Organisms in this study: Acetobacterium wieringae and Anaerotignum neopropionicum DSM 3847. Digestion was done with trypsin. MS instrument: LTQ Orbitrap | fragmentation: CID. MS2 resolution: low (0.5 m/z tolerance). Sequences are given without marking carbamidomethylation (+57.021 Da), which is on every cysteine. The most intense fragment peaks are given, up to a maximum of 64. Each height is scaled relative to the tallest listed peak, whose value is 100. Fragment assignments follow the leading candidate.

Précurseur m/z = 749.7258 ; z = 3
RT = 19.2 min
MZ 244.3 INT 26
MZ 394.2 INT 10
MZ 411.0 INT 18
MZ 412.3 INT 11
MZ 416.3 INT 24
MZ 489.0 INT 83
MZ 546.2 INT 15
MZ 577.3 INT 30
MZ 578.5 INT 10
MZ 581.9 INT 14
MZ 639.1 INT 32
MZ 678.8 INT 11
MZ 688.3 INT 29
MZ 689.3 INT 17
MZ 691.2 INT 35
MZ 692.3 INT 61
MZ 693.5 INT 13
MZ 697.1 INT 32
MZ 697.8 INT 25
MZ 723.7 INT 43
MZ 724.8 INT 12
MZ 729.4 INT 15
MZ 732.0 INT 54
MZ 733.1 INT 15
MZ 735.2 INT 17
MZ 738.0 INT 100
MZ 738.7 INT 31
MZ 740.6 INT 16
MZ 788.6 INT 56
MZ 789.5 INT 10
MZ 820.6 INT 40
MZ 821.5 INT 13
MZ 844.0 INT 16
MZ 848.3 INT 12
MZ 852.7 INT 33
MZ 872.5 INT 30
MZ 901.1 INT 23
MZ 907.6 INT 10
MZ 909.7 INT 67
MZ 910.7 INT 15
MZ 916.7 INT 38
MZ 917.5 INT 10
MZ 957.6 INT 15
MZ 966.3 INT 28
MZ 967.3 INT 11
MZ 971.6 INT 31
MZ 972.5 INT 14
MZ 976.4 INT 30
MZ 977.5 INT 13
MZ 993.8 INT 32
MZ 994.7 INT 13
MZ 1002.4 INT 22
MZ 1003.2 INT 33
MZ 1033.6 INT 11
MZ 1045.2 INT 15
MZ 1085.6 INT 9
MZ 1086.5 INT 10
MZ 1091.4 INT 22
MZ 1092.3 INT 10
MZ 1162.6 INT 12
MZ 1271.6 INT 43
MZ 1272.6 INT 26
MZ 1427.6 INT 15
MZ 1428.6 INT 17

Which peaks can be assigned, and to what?
y(2) 244.3, y(7)^2 411.0, b(5)-H2O 412.3, y(4) 416.3, y(9)^2 489.0, y(11)^2 581.9, y(12)^2 639.1, y(13)^2 688.3, y(6) 692.3, y(6) 13C 693.5, y(20)^3 697.1, y(15)^2 788.6, y(7) 820.6, y(7) 13C 821.5, y(16)^2 852.7, b(9) 872.5, b(18)-H2O^2 907.6, y(17)^2 909.7, b(18)^2 916.7, y(18)^2 966.3, b(10) 971.6, b(10) 13C 972.5, y(9) 976.4, y(9) 13C 977.5, b(20)^2 1002.4, y(20)^2 1045.2, b(11) 1085.6, y(11) 1162.6, b(13) 1271.6, b(13) 13C 1272.6, b(15) 1427.6, b(15) 13C 1428.6

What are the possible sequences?
GTGTINKAEVNADGVKFETAPK
Probability correct: 99%
Other contenders: none in contention

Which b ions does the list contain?
b9, b10, b11, b13, b15, b18 and b20.

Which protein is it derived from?
Clostridial hydrophobic W (FXB42_00070, A0A5D0WVC5, Acetobacterium wieringae), residues 366 to 387 (other genes whose proteins hold it: 1).

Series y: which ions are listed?
y2, y4, y6, y7, y9, y11, y12, y13, y15, y16, y17, y18 and y20.

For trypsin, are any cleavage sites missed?
2 altogether: after K7 and K16.